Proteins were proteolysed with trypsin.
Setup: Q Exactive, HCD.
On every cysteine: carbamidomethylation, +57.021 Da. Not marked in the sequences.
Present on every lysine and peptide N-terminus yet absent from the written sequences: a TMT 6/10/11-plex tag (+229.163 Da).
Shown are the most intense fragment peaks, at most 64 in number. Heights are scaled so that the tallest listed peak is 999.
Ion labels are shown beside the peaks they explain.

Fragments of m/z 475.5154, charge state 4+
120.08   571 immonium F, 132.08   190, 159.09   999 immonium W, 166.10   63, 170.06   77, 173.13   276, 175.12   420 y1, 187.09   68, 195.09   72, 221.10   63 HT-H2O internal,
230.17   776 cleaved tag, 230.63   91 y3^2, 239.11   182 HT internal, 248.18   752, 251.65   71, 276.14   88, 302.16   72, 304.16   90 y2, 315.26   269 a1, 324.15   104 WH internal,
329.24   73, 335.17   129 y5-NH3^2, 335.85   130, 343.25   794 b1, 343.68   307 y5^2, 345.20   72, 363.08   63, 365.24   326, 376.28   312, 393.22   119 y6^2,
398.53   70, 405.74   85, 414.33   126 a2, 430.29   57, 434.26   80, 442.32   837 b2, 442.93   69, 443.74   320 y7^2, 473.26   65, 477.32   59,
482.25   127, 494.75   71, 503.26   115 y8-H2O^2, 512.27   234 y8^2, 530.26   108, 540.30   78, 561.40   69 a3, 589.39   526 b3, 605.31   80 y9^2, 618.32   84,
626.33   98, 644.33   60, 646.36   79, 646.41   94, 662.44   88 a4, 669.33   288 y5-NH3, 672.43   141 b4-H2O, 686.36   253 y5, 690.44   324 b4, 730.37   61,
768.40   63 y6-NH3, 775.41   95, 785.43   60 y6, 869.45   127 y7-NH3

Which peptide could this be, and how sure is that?
LVFTWHTVPERER, almost certain

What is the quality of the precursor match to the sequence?
The error is -2.1 ppm relative to the theoretical m/z of 475.5164.

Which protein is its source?
Polypeptide N-acetylgalactosaminyltransferase 12 (GALNT12, Q8IXK2), residues 283 to 295.

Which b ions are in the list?
b1, b2, b3 and b4.